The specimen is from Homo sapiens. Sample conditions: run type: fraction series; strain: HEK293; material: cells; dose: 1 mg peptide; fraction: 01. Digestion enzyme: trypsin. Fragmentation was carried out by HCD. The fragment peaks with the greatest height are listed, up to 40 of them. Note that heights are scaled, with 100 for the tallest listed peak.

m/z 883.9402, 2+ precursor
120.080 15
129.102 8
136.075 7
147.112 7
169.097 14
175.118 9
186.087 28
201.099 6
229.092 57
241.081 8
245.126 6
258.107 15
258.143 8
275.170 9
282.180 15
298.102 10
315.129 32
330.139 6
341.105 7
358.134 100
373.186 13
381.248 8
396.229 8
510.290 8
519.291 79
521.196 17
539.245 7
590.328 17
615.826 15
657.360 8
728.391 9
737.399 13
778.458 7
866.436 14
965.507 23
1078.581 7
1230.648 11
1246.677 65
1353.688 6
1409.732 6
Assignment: (+43.01)-GQEYPAIVEFAPFQK
Match probability: 99%
PTMs: carbamylation on the N-terminus; Molecular formula: C83H119N19O24; Calculated monoisotopic mass: 1765.8675 Da; Intensity explained: 79%; Order taken from the database: G1-Q2, P5-A6, P12-F13
Peak annotations: b3 = 358.134 | y4 = 519.291 | y11 = 1246.677 | b2 = 229.092 | y8 = 965.507 | b4 = 521.196 | y5 = 590.328 | F immonium = 120.080 | PAI internal = 282.180 | QE internal = 258.107 | PA internal = 169.097 | y7 = 866.436 | PFQ internal = 373.186 | y6 = 737.399 | y2 = 275.170 | PAIV internal = 381.248 | PAIVEF internal = 657.360 | PAIVE internal = 510.290 | y2-NH3 = 258.143 | y1-H2O = 129.102 | y9 = 1078.581 | b3-NH3 = 341.105 | y1 = 147.112 | Y immonium = 136.075 | a3 = 330.139 | PF internal = 245.126 | a2 = 201.099 | y12 = 1409.732